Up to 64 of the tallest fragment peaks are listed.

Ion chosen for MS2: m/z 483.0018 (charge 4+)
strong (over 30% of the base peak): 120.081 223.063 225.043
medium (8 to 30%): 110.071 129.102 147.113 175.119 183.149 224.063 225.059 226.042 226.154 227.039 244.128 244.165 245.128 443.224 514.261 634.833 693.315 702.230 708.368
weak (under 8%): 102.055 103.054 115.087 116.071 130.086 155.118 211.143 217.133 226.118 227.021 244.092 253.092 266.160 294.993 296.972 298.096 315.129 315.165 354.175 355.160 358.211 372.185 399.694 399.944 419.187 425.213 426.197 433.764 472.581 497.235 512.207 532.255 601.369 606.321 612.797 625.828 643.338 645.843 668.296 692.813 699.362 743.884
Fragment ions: 147.11 y(1); 244.17 y(2); 601.37 y(5); 433.76 y(7)²⁺; 606.32 y(10)²⁺; 634.83 y(11)²⁺; 708.37 y(12)²⁺; 472.58 y(12)³⁺; 743.88 y(13)²⁺; 244.13 b(2); 372.19 b(3); 443.22 b(4); 514.26 b(5); 129.10 y(1)-H2O; 130.09 y(1)-NH3; 226.15 y(2)-H2O; 625.83 y(11)-H2O²⁺; 699.36 y(12)-H2O²⁺; 226.12 b(2)-H2O; 354.18 b(3)-H2O; 355.16 b(3)-NH3; 425.21 b(4)-H2O; 426.20 b(4)-NH3; 497.24 b(5)-NH3; 183.15 LP-CO internal; 211.14 LP internal; 217.13 PF-CO internal; 244.09 DQ internal; 245.13 PF internal; 253.09 DH internal; 266.16 HK internal; 315.13 DQA internal; 358.21 PFL internal; 102.06 imm E; 110.07 imm H; 120.08 imm F
Putative peptide: KDQAAFGTEDHKPFLPK
Conf.: 99%
Chemical formula: C88H133N23O26
Precursor error: -0.6 ppm
Cleavages seen: 10 of 16
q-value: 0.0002
Residues whose order the peaks leave open: K1-D2, T8-D10, H11-K12, P13-L15

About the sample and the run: Sampled organism(s): Brugia malayi. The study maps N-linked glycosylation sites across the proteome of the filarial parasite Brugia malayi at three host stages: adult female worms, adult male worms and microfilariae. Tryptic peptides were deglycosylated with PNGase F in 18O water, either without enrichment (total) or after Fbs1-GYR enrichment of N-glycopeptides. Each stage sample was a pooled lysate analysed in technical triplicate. Sample details: material: whole worms; time: adult male; treatment: PNGase F deglycosylation in 18O water; extract: total tryptic peptides (no enrichment). Proteolysis was carried out with trypsin. Acquisition instrument: Q Exactive.